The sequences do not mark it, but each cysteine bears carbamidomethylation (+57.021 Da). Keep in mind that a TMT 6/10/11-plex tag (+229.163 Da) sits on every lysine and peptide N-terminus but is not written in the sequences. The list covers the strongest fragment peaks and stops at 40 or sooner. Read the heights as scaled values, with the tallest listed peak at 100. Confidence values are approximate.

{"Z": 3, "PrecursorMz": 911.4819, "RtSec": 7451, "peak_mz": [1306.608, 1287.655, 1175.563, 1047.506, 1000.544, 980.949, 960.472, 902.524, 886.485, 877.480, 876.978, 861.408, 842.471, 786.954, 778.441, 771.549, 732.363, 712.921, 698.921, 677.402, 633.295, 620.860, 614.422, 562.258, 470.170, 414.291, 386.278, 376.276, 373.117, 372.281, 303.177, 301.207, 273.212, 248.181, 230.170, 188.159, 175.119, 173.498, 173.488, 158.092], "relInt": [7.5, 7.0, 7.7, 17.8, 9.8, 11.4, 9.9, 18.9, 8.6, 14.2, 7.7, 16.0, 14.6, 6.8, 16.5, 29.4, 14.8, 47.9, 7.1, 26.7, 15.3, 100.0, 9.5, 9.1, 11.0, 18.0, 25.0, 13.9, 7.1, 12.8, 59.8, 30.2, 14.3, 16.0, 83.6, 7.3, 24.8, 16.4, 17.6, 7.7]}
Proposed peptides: {"ALKPPCDLAM[Oxidation]QSVEGSDGARR": 0.90}
Mods: oxidation on M10
Formula: C108[13C]8H196N32[15N]2O37S2
Intensity explained: 53%
Backbone bonds with an ion: 7 of 20
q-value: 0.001
Species: Sus scrofa
Order not fixed by the main ion series: P4-D7, M10-R20
Peak identities: 158.09 is y1-NH3; 175.12 is y1; 230.17 is whole tag; 273.21 is a1; 301.21 is b1; 373.12 is internal PCD; 386.28 is b3++; 414.29 is b2; 470.17 is internal PPCD; 620.86 is b7++; 677.40 is b8++; 712.92 is b9++; 771.55 is b3

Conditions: This one is from Sus scrofa domesticus. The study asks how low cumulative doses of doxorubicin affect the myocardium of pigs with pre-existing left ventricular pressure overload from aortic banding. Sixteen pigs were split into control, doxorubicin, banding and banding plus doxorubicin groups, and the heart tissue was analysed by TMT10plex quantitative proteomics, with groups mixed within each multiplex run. Sample details: strain: Large White; material: myocardial tissue. Cleavage enzyme: trypsin. Fragmentation was carried out by HCD, with Orbitrap Fusion as the instrument.